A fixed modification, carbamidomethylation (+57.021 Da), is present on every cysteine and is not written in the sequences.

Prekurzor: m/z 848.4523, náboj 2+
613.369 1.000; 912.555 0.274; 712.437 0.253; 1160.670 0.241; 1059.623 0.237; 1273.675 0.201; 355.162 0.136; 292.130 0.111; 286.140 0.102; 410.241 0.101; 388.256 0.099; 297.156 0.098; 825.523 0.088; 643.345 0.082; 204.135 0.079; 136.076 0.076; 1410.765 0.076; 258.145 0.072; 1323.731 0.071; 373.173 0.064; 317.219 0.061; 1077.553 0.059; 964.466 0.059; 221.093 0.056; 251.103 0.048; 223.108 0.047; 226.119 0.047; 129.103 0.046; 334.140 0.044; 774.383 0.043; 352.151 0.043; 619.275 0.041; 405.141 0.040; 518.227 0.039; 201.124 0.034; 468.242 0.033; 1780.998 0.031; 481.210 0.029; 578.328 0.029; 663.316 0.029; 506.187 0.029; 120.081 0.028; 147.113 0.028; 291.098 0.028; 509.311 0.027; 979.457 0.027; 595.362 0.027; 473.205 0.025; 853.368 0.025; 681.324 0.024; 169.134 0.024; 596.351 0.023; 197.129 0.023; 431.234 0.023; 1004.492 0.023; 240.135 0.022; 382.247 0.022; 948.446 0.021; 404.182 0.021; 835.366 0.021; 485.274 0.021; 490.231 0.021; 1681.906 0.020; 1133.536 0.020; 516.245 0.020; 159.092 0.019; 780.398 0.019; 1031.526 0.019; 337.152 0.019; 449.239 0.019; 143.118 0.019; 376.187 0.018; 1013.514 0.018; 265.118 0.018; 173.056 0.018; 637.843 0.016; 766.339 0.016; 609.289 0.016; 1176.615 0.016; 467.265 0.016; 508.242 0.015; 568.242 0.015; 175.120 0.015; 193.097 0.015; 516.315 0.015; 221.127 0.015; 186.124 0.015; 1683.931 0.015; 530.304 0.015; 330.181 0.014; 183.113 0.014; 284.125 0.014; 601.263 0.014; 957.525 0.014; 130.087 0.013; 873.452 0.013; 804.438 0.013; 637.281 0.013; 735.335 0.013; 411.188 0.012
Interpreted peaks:
- y1 +K, 147.11
- y2 +G, 204.14
- y3 +L, 317.22
- y4 +A, 388.26
- y5 +Q, 516.32
- y6 +P, 613.37
- y7 +V, 712.44
- y8 +I, 825.52
- y9 +S, 912.56
- y10 +F, 1059.62
- y11 +T, 1160.67
- y12 +Y, 1323.73
- y13 +S, 1410.77
- b2 +DG, 173.06
- b3 +I, 286.14
- b4 +S, 373.17
- b6 +YT, 637.28
- y1-H2O, 129.10
- y1-NH3, 130.09
- y2-H2O, 186.12
- b4-H2O, 355.16
- b5-H2O, 518.23
- b6-H2O, 619.28
- b7-H2O, 766.34
- b8-H2O, 853.37
- a3, 258.15
- a6, 609.29
- internal VP-CO, 169.13
- internal IS-H2O, 183.11
- internal VP, 197.13
- internal IS, 201.12
- internal SY-CO, 223.11
- internal PQ, 226.12
- internal SY, 251.10
- internal YT, 265.12
- internal PQA, 297.16
- internal SYT-H2O, 334.14
- internal SYT, 352.15
- internal PQAL, 410.24
- internal TFSI, 449.24
- internal PQALG, 467.27
- imm(F), 120.08
- imm(Y), 136.08
Proposed sequence: DGISYTFSIVPQALGK
Confidence: 99%
PTMs: none
Formula: C78H122N18O24
Monoisotopic mass: 1694.8879 Da
Matched intensity: 70%
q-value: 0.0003
Order taken from the database: D1-G2

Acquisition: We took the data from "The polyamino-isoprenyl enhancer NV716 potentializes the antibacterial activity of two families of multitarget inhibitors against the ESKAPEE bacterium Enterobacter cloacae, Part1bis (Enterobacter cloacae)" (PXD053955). The sample was taken from Enterobacter cloacae. Sample details: strain: ATCC 23355; material: cell lysate; extract: streptavidin enrichment of click-labelled proteins. The digesting enzyme was trypsin. The peptides were measured on Q Exactive Plus. Fragment peaks have been charge-reduced to 1+ wherever their charge could be determined.